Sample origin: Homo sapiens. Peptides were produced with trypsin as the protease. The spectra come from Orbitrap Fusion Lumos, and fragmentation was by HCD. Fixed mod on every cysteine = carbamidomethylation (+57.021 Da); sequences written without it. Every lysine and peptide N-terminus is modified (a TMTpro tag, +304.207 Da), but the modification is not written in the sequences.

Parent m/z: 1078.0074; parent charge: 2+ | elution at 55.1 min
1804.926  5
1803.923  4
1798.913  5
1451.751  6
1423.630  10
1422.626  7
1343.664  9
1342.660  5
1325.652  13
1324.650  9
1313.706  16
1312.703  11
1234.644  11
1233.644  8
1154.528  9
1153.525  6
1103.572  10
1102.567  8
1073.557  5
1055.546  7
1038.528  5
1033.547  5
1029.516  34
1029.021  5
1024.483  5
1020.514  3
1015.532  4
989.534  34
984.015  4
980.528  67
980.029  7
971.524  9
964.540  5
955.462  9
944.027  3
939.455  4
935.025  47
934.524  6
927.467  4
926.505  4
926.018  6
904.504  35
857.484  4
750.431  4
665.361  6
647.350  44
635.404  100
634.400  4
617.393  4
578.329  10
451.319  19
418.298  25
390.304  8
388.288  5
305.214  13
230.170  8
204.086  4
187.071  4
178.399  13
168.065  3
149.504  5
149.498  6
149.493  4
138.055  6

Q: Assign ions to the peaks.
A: 305.214 tag ion, 390.304 a1, 418.298 b1, 451.319 y1, 578.329 b2, 617.393 y3-H2O, 635.404 y3, 647.350 b3-H3PO4, 750.431 y4, 857.484 b5-H3PO4, 904.504 y6, 927.467 a5, 955.462 b5, 1015.532 y7-H2O, 1024.483 b6-H3PO4, 1029.021 prec-H3PO4^2+, 1033.547 y7, 1102.567 y8-H3PO4, 1103.572 y8-H3PO4 isotope, 1153.525 b7-H3PO4, 1154.528 b7-H3PO4 isotope, 1312.703 y10-H3PO4, 1313.706 y10-H3PO4 isotope, 1422.626 b10-H3PO4, 1423.630 b10-H3PO4 isotope

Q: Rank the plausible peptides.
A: LCS[+79.9663]PLS[+79.9663]EPGDPSK (0.99)

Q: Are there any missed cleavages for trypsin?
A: It has none.

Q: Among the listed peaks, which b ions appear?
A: b1, b2 and b5.